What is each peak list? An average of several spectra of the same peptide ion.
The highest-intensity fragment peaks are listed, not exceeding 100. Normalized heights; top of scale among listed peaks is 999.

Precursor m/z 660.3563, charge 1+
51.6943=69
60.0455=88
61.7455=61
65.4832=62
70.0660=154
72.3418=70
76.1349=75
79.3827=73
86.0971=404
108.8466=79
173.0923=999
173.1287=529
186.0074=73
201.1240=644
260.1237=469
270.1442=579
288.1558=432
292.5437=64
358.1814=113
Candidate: SLSLSPG [0.99]
Chemical formula: C28H49N7O11; Bond coverage: 4 of 6; Stretches of unproven order: S1-L2, P6-G7
Assigned peaks: 173.0923 (y2), 260.1237 (y3), 201.1240 (b2), 288.1558 (b3), 60.0455 (a1), 173.1287 (a2), 70.0660 (immonium P), 86.0971 (immonium L/I)

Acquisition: Fragment ions were generated by HCD.